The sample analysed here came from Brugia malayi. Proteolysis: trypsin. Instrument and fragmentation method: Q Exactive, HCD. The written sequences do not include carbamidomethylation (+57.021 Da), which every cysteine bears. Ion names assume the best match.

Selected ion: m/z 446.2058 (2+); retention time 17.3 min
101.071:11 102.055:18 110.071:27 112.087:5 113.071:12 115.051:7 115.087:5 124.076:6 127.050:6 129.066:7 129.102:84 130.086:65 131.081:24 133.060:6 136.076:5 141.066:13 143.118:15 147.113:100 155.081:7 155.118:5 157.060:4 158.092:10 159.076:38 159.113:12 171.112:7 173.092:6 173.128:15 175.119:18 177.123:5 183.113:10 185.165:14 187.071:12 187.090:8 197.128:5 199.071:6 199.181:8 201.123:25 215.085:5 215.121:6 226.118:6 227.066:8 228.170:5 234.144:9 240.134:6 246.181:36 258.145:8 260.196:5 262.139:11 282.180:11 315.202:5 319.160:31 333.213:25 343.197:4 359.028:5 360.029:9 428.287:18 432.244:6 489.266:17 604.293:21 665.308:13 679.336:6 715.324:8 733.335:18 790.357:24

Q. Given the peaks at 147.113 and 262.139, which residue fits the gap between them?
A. The spacing comes out at 115.026. That corresponds to aspartate (D), residue mass 115.027.

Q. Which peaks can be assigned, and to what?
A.
y1+ +K	147.113
y2+ +D	262.139
y3+ +G	319.160
y4+ +I	432.244
y5+ +G	489.266
y6+ +D	604.293
y7+ +E	733.335
y8+ +G	790.357
b2+ +TG	159.076
y1-H2O+	129.102
y1-NH3+	130.086
y7-H2O+	715.324
b2-H2O+	141.066
a2+	131.081
imm(E)	102.055

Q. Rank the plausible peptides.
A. TGEDGIGDK 99%